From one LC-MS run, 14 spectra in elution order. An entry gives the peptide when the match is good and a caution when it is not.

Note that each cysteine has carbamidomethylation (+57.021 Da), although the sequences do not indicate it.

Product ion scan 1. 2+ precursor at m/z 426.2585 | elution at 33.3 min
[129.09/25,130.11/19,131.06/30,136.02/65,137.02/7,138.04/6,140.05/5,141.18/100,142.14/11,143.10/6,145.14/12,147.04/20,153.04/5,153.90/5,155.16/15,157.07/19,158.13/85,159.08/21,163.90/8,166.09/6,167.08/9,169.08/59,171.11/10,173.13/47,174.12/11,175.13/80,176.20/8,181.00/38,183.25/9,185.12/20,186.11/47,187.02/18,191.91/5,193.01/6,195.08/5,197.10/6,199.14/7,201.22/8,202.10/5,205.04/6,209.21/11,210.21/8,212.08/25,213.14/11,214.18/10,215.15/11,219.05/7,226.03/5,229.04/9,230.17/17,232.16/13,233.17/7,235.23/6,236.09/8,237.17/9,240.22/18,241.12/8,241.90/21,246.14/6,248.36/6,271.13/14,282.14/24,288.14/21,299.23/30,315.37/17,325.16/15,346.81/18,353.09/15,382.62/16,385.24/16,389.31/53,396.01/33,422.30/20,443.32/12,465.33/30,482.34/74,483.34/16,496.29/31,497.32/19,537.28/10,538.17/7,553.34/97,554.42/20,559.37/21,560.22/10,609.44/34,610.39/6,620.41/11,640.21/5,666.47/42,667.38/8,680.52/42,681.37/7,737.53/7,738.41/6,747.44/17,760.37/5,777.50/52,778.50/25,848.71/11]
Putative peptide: NAIAPPLR, 99%
Peak annotations: 158.13: a2, 169.08: b2-NH3, 175.13: y1, 186.11: b2, 241.90: y4(2+), 271.13: a3 or y2-NH3, 282.14: b3-NH3, 288.14: y2, 299.23: b3, 385.24: y3, 465.33: y4-NH3, 482.34: y4, 483.34: y4 iso1, 553.34: y5, 554.42: y5 iso1, 666.47: y6, 667.38: y6 iso1, 737.53: y7

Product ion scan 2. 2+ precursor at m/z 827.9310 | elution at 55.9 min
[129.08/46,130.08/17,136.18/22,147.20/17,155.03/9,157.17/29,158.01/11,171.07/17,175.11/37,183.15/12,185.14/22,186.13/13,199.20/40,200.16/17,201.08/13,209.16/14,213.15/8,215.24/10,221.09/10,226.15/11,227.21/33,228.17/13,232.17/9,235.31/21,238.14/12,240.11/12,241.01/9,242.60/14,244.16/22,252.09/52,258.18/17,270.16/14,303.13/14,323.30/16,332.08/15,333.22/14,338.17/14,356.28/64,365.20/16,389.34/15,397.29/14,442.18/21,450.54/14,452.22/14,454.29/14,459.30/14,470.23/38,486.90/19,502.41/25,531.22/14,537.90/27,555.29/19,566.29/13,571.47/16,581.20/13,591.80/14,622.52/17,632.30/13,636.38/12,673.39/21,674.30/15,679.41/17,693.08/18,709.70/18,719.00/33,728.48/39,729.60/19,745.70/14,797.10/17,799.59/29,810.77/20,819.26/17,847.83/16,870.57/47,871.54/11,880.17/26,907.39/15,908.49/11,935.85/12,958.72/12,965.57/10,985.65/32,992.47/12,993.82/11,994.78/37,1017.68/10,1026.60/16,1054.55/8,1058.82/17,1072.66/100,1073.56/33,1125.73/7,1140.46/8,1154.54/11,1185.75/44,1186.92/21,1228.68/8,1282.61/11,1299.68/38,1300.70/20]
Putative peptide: FAHNISDAAPELLTR, 99%
Peak annotations: 157.17: y1-H2O, 175.11: y1, 258.18: y2-H2O, 338.17: b3-H2O, 356.28: b3, 389.34: y3, 442.18: a4, 452.22: b4-H2O, 470.23: b4, 502.41: y4, 555.29: a5, 566.29: b5-NH3, 719.00: y13(2+), 728.48: y6, 729.60: y6 iso1, 799.59: y7, 819.26: parent-H2O(2+), 870.57: y8, 871.54: y8 iso1, 985.65: y9, 1072.66: y10, 1073.56: y10 iso1, 1125.73: a11, 1185.75: y11, 1186.92: y11 iso1, 1299.68: y12, 1300.70: y12 iso1

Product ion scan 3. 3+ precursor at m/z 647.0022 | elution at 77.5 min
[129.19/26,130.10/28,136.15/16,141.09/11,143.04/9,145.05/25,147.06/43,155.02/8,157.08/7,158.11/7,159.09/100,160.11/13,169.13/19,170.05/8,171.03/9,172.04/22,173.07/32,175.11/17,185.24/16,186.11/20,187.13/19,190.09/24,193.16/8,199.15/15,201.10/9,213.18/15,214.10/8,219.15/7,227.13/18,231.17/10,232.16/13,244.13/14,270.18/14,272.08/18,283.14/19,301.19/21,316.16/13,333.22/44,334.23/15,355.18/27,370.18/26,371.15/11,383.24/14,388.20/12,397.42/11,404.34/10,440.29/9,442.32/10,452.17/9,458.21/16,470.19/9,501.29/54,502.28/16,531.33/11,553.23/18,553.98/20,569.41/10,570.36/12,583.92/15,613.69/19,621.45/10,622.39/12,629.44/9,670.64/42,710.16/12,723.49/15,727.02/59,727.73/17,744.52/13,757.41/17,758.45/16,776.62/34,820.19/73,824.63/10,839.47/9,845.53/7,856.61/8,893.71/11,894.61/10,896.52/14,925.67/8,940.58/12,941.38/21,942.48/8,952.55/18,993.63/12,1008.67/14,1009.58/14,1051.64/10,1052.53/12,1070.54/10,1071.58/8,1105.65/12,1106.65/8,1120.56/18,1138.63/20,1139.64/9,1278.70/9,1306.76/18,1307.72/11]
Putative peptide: DGQSVLLRPDDIEPAWK, 99%
Peak annotations: 130.10: y1-NH3, 145.05: a2, 147.06: y1, 155.02: b2-H2O, 159.09: W immonium, 173.07: b2, 283.14: b3-H2O, 301.19: b3, 316.16: y2-NH3 or y5(2+), 333.22: y2, 370.18: b4-H2O, 388.20: b4, 404.34: y3, 470.19: b5-NH3, 501.29: y4, 502.28: y4 iso1, 670.64: y11(2+), 727.02: y12(2+), 776.62: y13(2+), 820.19: y14(2+), 1070.54: y9, 1071.58: y9 iso1

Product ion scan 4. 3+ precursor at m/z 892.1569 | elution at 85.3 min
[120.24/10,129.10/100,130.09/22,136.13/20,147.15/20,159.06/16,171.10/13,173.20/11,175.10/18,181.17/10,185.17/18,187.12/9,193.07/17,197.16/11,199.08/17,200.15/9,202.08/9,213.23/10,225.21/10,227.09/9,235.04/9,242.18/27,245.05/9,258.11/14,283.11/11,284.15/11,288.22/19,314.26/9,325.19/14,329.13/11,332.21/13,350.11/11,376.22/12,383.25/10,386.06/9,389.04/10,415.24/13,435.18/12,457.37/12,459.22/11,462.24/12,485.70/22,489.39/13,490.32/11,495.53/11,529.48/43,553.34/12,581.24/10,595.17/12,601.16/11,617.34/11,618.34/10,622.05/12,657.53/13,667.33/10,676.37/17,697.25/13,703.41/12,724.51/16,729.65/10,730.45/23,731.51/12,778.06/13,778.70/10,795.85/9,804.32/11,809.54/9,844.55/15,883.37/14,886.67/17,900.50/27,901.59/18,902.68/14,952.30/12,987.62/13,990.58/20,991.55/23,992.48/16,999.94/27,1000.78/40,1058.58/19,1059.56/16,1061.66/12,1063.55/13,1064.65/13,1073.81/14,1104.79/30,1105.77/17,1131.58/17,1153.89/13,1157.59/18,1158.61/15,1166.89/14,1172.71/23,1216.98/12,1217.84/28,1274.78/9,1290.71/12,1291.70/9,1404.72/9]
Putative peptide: KLTADFPTIALVNSVNPYRIEGQK, 99%
Peak annotations: 120.24: F immonium, 129.10: y1-H2O, 136.13: Y immonium, 147.15: y1, 225.21: b2-NH3, 242.18: b2, 332.21: y3, 529.48: b5 or b10(2+), 676.37: b6, 730.45: y6, 731.51: y6 iso1, 844.55: y15(2+), 987.62: b9, 990.58: y8, 1058.58: b10, 1059.56: b10 iso1, 1073.81: y19(2+), 1104.79: y9, 1105.77: y9 iso1, 1166.89: y21(2+), 1290.71: y11, 1291.70: y11 iso1, 1404.72: y12

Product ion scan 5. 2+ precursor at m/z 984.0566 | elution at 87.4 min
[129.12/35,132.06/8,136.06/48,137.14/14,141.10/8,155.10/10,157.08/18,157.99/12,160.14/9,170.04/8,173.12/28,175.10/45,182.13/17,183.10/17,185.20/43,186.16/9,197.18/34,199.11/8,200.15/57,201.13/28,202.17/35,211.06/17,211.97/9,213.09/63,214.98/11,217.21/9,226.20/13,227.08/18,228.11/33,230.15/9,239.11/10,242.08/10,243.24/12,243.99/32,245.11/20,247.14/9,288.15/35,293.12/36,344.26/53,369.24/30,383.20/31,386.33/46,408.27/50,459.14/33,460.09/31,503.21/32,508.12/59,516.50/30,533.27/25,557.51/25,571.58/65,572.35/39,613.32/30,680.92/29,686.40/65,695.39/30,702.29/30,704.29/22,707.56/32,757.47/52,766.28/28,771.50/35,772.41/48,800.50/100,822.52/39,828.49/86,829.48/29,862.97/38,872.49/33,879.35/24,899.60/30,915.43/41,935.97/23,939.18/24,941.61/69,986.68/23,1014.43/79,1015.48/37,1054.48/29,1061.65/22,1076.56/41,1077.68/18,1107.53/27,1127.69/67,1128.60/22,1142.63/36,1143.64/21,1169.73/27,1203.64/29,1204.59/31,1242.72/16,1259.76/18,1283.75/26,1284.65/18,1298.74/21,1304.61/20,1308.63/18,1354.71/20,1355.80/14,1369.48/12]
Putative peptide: VILASEAGVLDVPSGEIVAK, 90%
Peak annotations: 129.12: y1-H2O, 185.20: a2, 200.15: y2-H2O, 213.09: b2, 508.12: y10(2+), 613.32: b6, 800.50: y8, 822.52: b9-H2O, 899.60: y9, 1014.43: y10, 1015.48: y10 iso1, 1127.69: y11, 1128.60: y11 iso1, 1283.75: y13, 1284.65: y13 iso1, 1354.71: y14, 1355.80: y14 iso1

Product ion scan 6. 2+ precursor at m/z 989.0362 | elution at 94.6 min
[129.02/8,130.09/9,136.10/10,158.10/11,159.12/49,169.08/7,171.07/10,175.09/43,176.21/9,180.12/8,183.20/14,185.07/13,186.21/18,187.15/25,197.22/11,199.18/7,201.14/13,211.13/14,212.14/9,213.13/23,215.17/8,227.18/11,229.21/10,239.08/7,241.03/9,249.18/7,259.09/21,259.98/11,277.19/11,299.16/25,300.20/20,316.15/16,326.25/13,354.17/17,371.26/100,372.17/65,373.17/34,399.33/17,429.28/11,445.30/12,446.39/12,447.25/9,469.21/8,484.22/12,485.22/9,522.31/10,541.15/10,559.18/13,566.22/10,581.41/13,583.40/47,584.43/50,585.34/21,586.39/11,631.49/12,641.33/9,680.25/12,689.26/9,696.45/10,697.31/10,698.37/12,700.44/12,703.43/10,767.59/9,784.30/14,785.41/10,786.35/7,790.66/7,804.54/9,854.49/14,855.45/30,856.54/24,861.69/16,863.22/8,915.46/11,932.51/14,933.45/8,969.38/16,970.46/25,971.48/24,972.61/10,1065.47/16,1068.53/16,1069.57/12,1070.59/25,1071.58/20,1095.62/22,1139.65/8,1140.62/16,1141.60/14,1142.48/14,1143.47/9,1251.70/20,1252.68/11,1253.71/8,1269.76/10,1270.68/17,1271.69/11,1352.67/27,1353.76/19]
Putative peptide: SVDPLLTGVYAGSSATIGLR, 98%
Peak annotations: 136.10: Y immonium, 158.10: y1-NH3, 159.12: a2, 169.08: b2-H2O, 175.09: y1, 187.15: b2, 371.26: a4, 399.33: b4, 484.22: a5, 698.37: a7, 700.44: y7-NH3, 804.54: y8, 854.49: a9, 932.51: y10, 933.45: y10 iso1, 1095.62: y11, 1251.70: y13, 1252.68: y13 iso1, 1352.67: y14, 1353.76: y14 iso1

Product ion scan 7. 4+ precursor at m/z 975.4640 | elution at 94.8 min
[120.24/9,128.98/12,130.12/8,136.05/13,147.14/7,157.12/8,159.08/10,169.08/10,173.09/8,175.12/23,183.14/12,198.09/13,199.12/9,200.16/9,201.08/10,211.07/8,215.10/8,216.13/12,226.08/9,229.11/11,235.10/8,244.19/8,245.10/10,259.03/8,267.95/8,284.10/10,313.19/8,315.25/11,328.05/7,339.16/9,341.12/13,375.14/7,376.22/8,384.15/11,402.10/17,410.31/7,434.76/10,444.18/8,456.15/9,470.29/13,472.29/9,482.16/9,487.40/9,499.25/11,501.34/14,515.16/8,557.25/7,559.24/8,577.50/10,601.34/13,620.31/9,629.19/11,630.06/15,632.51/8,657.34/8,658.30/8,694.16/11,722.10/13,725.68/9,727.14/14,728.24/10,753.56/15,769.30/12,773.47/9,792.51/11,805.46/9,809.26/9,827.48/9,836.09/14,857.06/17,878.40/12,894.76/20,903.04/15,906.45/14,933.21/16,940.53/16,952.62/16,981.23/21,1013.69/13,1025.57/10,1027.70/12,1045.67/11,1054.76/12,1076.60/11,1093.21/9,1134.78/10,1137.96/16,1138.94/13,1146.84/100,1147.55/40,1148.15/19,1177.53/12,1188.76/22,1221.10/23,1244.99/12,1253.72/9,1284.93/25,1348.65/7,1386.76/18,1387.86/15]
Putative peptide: AGSADVEVDLEGGFLM[+15.9949]PSFGDGHAHPLYGGLESAGPAVR, 90%
Peak annotations: 120.24: F immonium, 128.98: b2, 136.05: Y immonium, 157.12: y1-H2O, 175.12: y1, 198.09: b3-H2O, 216.13: b3, 384.15: b5-H2O, 402.10: b5, 499.25: y5, 501.34: b6, 657.34: y7, 952.62: y19(2+), 981.23: y20(2+), 1013.69: y11, 1054.76: y21(2+), 1146.84: y23(2+), 1147.55: b35-H2O(3+), 1188.76: b24(2+), 1386.76: y14, 1387.86: y14 iso1

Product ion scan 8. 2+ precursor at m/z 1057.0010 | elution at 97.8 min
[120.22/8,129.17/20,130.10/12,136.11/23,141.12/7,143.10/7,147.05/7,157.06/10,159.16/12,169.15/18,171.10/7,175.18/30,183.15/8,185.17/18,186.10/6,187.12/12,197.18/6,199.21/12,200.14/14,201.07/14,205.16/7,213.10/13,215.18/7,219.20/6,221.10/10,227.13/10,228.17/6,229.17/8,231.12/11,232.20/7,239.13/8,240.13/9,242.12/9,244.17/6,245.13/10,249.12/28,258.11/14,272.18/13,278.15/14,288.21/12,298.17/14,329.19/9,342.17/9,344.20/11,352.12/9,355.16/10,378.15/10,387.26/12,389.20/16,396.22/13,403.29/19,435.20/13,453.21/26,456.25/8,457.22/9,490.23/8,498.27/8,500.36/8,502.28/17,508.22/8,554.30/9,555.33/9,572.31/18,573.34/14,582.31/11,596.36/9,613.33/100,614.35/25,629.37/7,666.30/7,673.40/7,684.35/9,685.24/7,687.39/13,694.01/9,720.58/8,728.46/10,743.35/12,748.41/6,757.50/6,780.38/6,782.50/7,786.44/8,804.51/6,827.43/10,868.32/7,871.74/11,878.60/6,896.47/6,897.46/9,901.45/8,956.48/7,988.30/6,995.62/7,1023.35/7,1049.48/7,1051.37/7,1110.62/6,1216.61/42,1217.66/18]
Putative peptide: M[+15.9949]TFGFPAEPYEVDPEIVR, 99%
Peak annotations: 136.11: Y immonium, 157.06: y1-H2O, 175.18: y1, 221.10: a2, 231.12: b2-H2O, 249.12: b2, 378.15: b3-H2O, 387.26: y3, 396.22: b3, 435.20: b4-H2O, 453.21: b4, 572.31: a5, 582.31: b5-H2O, 596.36: y5-NH3, 613.33: y5, 614.35: y5 iso1, 673.40: y11(2+), 728.46: y6, 757.50: y13(2+), 827.43: y7, 897.46: b8, 956.48: y8, 1216.61: y10, 1217.66: y10 iso1

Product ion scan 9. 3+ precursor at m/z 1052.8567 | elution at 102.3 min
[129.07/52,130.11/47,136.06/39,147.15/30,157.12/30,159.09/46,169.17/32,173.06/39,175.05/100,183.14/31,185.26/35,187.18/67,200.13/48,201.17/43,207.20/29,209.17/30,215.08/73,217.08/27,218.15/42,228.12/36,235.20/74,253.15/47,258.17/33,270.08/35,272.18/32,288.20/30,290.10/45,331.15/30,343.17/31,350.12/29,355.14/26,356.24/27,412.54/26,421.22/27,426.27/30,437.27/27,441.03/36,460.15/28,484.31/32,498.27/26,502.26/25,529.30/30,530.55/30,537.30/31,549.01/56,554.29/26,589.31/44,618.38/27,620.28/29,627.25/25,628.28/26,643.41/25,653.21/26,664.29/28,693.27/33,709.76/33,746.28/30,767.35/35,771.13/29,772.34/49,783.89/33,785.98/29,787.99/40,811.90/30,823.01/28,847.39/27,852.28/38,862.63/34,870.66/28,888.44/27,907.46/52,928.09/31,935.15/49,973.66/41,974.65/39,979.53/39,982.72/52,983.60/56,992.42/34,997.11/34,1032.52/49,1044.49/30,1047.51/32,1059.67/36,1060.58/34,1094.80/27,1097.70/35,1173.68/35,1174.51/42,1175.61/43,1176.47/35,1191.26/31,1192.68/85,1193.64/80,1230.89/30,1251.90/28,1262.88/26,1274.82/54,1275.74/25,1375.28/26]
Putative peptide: TILDNVNHGLDPHDAGAAATSIAEAIALDDR, 90%
Peak annotations: 157.12: y1-H2O, 175.05: y1, 187.18: a2, 215.08: b2, 290.10: y2, 529.30: a5, 589.31: y5, 628.28: a6 or b19(3+), 907.46: b8, 973.66: y9, 992.42: b20(2+), 1173.68: y11, 1192.68: b11 or b24(2+), 1274.82: y12, 1275.74: y12 iso1

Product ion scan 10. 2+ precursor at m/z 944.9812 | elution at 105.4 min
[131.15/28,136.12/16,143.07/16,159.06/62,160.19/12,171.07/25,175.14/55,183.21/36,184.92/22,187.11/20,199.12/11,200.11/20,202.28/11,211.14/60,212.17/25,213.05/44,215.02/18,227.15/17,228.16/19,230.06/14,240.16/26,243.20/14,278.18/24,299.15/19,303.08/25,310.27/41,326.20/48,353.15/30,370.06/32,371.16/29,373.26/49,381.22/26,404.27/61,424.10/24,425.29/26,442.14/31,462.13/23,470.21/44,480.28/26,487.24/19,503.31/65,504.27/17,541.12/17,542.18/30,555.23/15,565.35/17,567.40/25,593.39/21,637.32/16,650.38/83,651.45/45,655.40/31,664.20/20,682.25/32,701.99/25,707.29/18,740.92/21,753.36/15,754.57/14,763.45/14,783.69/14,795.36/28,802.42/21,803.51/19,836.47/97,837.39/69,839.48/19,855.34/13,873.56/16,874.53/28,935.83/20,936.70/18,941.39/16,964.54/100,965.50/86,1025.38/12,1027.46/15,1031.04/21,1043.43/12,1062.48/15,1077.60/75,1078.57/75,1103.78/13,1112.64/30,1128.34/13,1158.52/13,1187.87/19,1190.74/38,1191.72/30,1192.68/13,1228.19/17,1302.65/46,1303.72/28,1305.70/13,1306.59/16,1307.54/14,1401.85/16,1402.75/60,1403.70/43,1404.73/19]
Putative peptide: SAVDNPDLLQWFVTQR, 99%
Peak annotations: 131.15: a2, 175.14: y1, 240.16: b3-H2O, 303.08: y2, 373.26: b4, 404.27: y3, 470.21: b5-NH3, 487.24: b5, 503.31: y4, 504.27: y4 iso1, 650.38: y5, 651.45: y5 iso1, 682.25: b7-NH3, 701.99: y11(2+), 795.36: b8-NH3, 836.47: y6, 964.54: y7, 1077.60: y8, 1190.74: y9, 1191.72: y9 iso1, 1305.70: y10, 1402.75: y11, 1403.70: y11 iso1

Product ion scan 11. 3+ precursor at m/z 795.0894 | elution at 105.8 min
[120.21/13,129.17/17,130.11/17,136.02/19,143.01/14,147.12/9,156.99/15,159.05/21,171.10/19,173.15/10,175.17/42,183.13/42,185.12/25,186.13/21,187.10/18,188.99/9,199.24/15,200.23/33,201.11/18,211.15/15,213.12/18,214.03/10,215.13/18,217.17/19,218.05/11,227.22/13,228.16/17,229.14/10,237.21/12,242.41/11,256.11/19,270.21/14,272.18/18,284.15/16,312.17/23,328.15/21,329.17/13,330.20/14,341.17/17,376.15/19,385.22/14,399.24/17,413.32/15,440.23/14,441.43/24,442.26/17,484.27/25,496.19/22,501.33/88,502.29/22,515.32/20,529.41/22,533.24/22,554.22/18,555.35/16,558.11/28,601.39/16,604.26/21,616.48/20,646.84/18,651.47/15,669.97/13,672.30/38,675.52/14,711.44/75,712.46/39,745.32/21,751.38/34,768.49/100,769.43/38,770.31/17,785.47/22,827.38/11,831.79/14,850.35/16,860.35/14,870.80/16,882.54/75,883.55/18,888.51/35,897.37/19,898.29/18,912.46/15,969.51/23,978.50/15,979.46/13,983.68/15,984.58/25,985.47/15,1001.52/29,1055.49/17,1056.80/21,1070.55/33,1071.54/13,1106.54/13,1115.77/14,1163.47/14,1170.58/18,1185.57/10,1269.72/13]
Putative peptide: GLSM[+15.9949]VDGVLLLVDASEGPLPQTR, 99%
Peak annotations: 171.10: b2, 175.17: y1, 484.27: y4-NH3, 501.33: y4, 502.29: y4 iso1, 558.11: b11(2+), 711.44: y6, 712.46: y6 iso1, 768.49: y7, 769.43: y7 iso1, 888.51: b9, 984.58: y9, 985.47: y9 iso1, 1001.52: b10, 1055.49: y10, 1170.58: y11, 1269.72: y12

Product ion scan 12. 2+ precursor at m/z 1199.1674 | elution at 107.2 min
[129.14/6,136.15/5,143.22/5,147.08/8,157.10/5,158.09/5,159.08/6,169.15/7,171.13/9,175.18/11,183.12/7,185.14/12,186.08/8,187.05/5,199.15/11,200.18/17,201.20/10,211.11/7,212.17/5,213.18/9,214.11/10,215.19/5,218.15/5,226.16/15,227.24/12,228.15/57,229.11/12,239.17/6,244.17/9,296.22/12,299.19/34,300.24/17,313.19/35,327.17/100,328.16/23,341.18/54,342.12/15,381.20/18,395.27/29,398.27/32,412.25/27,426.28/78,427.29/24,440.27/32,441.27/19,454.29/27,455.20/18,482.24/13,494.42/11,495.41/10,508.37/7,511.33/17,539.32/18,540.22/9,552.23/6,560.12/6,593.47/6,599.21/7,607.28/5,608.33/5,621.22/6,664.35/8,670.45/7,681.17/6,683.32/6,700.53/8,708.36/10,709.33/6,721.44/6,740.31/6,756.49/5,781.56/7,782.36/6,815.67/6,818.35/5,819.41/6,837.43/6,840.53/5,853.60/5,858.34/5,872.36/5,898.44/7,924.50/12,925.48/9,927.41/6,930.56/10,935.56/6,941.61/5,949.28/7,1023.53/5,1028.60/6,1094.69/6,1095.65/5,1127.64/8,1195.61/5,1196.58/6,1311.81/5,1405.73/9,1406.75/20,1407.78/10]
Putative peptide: GGIVVLPQDLPITAVSETVDFVK, 99%
Peak annotations: 129.14: y1-H2O, 147.08: y1, 200.18: a3, 228.15: b3, 299.19: a4, 327.17: b4, 398.27: a5, 426.28: b5, 427.29: b5 iso1, 508.37: y4, 511.33: a6, 539.32: b6, 607.28: y5, 608.33: a7, 708.36: y6, 819.41: y7-H2O, 837.43: y7, 924.50: y8, 925.48: y8 iso1, 1023.53: y9, 1094.69: y10, 1095.65: y10 iso1, 1195.61: y11, 1405.73: y13

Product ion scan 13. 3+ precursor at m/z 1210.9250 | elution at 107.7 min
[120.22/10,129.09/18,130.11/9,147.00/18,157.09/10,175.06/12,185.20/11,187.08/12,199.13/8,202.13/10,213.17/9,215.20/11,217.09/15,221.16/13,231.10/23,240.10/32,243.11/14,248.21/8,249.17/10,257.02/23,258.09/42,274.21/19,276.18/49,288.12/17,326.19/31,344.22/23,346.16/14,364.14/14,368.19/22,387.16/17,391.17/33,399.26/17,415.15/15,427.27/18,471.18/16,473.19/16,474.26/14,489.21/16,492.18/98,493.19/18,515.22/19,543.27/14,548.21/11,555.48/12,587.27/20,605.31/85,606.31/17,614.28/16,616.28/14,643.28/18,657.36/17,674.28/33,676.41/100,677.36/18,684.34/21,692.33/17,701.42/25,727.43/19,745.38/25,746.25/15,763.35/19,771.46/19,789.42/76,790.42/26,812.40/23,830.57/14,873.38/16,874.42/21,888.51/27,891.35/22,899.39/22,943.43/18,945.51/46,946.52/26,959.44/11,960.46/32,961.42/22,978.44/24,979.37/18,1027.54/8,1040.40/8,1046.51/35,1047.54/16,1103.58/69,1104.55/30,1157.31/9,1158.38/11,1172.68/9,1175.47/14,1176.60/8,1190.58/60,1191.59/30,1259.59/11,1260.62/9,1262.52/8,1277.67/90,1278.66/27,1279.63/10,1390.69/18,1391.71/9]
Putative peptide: GTEGELAAYTRQFIADAAAAAQHCPLVDSLAADAR, 45%
Peak annotations: 120.22: F immonium, 157.09: y1-H2O, 175.06: y1, 288.12: b3, 415.15: y4-NH3, 587.27: b6, 616.28: y6, 1040.40: b21(2+), 1172.68: b23(2+), 1259.59: b12-H2O, 1260.62: b12-H2O iso1, 1277.67: b12, 1278.66: b12 iso1

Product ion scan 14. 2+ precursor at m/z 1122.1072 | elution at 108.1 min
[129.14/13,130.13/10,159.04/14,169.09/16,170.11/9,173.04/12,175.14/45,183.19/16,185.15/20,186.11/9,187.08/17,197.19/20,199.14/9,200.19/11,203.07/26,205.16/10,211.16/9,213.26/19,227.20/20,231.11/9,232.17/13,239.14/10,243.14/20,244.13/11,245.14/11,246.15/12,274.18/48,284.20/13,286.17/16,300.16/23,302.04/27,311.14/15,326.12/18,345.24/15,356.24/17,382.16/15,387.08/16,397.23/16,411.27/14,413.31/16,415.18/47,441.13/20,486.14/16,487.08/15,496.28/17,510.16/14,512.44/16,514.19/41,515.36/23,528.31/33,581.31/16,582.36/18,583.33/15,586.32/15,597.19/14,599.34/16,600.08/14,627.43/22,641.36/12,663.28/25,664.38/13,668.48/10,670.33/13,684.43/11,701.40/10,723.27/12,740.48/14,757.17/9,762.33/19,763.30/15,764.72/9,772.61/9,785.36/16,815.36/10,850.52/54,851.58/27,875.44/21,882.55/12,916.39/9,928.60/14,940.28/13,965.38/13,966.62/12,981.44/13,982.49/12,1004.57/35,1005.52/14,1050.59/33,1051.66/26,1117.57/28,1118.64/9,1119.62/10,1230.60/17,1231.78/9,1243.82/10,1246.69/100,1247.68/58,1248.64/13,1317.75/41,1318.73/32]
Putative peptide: LVDGEIIWAPAIDGAFVLSTR, 90%
Peak annotations: 159.04: W immonium, 175.14: y1, 185.15: a2, 213.26: b2, 300.16: a3, 345.24: y3-H2O, 496.28: b5-H2O, 514.19: b5, 599.34: a6, 627.43: b6, 740.48: b7, 850.52: y8, 851.58: y8 iso1, 965.38: y9, 1246.69: y12, 1247.68: y12 iso1, 1317.75: y13, 1318.73: y13 iso1

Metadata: Taxonomy: Mycolicibacterium smegmatis. Conditions of this sample: material: whole cells; medium: Middlebrook 7H9; time: mid-exponential phase (OD600 0.8); genotype: nagA deletion mutant. The digestion used trypsin. These spectra were measured on Orbitrap Fusion. The fragment scans are low resolution (about ±0.5 m/z).